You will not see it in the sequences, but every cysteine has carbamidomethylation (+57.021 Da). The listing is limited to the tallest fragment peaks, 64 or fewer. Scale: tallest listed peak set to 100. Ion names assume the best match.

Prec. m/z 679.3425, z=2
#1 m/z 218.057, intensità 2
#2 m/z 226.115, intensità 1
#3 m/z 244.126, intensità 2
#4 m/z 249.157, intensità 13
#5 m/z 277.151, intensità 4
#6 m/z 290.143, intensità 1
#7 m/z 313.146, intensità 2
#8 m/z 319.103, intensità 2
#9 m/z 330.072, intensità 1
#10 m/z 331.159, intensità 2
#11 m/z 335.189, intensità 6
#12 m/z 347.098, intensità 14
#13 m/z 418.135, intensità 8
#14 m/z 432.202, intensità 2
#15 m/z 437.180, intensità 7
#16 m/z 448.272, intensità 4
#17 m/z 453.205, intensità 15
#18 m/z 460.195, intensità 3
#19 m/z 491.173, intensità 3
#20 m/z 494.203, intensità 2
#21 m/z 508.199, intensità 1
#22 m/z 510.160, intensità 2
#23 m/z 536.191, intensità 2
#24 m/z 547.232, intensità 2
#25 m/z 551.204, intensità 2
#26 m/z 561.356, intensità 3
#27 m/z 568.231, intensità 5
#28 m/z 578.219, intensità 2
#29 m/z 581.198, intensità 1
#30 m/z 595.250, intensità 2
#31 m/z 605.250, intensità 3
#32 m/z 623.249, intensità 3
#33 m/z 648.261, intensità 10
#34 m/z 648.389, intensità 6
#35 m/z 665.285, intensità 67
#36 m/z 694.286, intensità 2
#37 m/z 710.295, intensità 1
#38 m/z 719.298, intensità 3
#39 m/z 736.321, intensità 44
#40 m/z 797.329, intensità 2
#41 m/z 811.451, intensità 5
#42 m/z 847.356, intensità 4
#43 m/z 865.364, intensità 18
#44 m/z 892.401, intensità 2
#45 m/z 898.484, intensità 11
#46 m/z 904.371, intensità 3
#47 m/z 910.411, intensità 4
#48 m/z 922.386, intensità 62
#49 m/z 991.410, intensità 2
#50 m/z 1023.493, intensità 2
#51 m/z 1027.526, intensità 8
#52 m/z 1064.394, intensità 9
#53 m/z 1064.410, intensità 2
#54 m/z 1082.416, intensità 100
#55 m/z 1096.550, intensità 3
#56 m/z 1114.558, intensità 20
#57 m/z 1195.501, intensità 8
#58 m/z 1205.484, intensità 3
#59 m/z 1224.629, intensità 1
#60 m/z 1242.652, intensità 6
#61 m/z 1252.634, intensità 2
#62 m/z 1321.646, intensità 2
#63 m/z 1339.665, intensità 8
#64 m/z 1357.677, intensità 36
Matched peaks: {"226.115": "b2-H2O", "244.126": "b2", "313.146": "b3-H2O", "331.159": "b3", "335.189": "y3", "448.272": "y4", "547.232": "b5", "561.356": "y5", "648.389": "y6", "710.295": "b6", "797.329": "b7", "811.451": "y7", "892.401": "b8-H2O", "898.484": "y8", "910.411": "b8", "1023.493": "b9", "1027.526": "y9", "1096.550": "y10-H2O", "1114.558": "y10", "1224.629": "y11-H2O", "1242.652": "y11", "1357.677": "precursor"}
Candidate: DKSESYSLISTK
Reliability: 99%
Formula: C58H96N14O23; Error: -5.0 ppm; Intensity explained: 22%; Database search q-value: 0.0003; Organism: Mus musculus; Measured neutral mass: 1356.670 Da

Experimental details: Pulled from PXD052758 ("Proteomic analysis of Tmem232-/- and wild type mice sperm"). The sample is from Mus musculus. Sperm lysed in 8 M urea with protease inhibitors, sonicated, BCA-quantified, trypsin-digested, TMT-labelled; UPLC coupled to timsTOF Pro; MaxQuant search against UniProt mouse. Experimental condition: material: sperm from caudal epididymis; time: 8 weeks old; multiplexed genotypes: Tmem232 knockout and wild type. The digesting enzyme was trypsin. Spectra were acquired on timsTOF Pro. Peaks come from MaxQuant's processed lists, in which most multiply charged fragments are given as 1+.